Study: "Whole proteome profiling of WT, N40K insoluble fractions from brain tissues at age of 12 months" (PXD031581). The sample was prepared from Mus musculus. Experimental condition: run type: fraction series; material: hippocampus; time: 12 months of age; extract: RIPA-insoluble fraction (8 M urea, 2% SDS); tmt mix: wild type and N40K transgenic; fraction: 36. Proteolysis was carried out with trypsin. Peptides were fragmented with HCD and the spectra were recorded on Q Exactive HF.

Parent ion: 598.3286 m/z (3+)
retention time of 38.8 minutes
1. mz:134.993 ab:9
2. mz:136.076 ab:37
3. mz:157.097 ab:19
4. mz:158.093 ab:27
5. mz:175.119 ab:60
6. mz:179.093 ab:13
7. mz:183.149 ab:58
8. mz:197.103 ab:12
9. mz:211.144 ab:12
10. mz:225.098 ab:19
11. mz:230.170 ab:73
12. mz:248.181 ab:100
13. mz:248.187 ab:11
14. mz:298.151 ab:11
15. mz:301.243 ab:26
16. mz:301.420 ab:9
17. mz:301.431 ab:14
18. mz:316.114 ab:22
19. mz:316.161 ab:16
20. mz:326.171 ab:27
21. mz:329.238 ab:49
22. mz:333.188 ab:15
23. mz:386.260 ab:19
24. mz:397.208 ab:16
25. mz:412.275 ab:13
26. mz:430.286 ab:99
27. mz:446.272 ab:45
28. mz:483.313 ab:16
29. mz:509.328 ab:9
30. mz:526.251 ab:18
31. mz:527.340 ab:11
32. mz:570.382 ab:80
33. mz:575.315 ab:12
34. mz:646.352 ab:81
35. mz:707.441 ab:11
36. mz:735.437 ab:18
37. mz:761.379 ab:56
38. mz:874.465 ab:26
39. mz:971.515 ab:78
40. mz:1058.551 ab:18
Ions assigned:
y1: 175.119
y3: 333.188
y4: 446.272
y5: 575.315
y6: 646.352
y7: 761.379
y8: 874.465
y9: 971.515
y10: 1058.551
b1: 329.238
b2: 430.286
b3: 527.340
b5: 735.437
y1-NH3: 158.093
y3-NH3: 316.161
b2-H2O: 412.275
b3-H2O: 509.328
a1: 301.243
a5: 707.441
int PI-CO: 183.149
int HS-CO: 197.103
int PI: 211.144
int HS: 225.098
int DAE: 316.114
int PID: 326.171
int PIDA: 397.208
int PIDAE: 526.251
cleaved tag: 230.170
Rank 1: [TMT6plex]-VTPAHSPIDAEIGTR
Match probability: 0.99
Modified residues: a TMT 6/10/11-plex tag on the N-terminus
Precursor mass error: -2.4 ppm
Intensity explained: 73%
Backbone bonds with an ion: 12 of 14
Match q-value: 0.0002
Protein: Valine--tRNA ligase, mitochondrial (Vars2, Q3U2A8)
Protein positions: 393-407
Organism: Mus musculus
Precursor neutral mass: 1791.964 Da